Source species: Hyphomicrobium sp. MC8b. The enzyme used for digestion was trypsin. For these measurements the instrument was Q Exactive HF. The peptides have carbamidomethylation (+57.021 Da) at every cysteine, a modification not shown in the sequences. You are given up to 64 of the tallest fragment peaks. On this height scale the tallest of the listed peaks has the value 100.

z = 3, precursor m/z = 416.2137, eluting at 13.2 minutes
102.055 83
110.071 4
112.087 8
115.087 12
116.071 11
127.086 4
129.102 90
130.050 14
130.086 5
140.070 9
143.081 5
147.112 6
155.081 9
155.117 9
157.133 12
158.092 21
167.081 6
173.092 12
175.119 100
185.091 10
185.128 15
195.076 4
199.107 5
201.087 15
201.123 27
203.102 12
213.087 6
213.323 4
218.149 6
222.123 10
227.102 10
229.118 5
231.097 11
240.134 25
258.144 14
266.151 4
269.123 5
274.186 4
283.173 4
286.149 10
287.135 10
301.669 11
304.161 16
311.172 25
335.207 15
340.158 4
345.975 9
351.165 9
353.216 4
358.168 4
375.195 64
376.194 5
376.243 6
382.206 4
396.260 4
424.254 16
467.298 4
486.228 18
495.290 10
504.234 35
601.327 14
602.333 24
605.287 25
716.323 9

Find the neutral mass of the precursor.
1245.619 Da, found by subtracting 1.00728 from the m/z and multiplying the difference by 3.

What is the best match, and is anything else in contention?
#1 EKLAAETEAER, probability 99%

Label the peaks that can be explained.
102.055 a1+; 112.087 imm. R-NH3; 115.087 internal AA-CO; 143.081 internal AA; 157.133 internal LA-CO; 158.092 y1-NH3+; 173.092 internal AE-CO; 175.119 y1+; 185.128 internal LA; 201.087 internal AE; 203.102 internal ET-CO; 213.087 internal ET-H2O; 231.097 internal ET; 240.134 b2-H2O+; 258.144 b2+; 286.149 y2-H2O+; 287.135 y2-NH3+; 304.161 y2+; 353.216 b3-H2O+; 358.168 y3-NH3+; 375.195 y3+; 424.254 b4-H2O+; 486.228 y4-H2O+; 495.290 b5-H2O+; 504.234 y4+; 605.287 y5+; 716.323 y6-H2O+

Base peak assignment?
The ion observed at m/z 175.119 is y1+. It represents the last residue (R), charge 1+.

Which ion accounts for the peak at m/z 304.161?
m/z 304.161: y2+, the last 2 residues (ER), charge 1+.